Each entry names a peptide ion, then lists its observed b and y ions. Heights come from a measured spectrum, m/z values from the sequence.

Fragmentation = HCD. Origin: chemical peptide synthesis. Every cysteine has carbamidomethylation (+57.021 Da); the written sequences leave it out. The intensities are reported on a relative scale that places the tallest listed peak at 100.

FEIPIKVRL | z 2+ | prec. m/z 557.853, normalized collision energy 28
132.10	1	y1
277.12	70	b2
288.20	1	y2
314.73	1	y5^2+
363.26	40	y6^2+
387.27	2	y3
390.20	8	b3
419.80	32	y7^2+
484.32	3	y8^2+
487.26	1	b4
492.31	1	b8^2+
515.37	6	y4
628.45	5	y5
725.50	100	y6
827.50	1	b7
838.59	11	y7
967.63	2	y8

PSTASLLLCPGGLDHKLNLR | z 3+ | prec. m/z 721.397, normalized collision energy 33
175.12	39	y1
185.09	40	b2
286.14	20	b3
288.20	11	y2
357.18	18	b4
402.25	11	y3
515.33	17	y4
610.35	100	y11^2+
690.36	51	y12^2+
746.91	25	y13^2+
780.48	30	y6
803.45	34	y14^2+
903.51	33	y16^2+
989.55	16	y18^2+
1033.06	17	y19^2+
1219.69	80	y11
1379.72	20	y12

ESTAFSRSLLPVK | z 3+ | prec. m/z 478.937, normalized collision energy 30
147.11	22	y1
172.12	1	y3^2+
217.08	2	b2
246.18	3	y2
343.23	29	y3
406.77	2	y7^2+
450.29	41	y8^2+
456.32	6	y4
523.82	100	y9^2+
559.34	64	y10^2+
569.40	1	y5
609.86	28	y11^2+
653.38	10	y12^2+
656.43	2	y6
1046.64	1	y9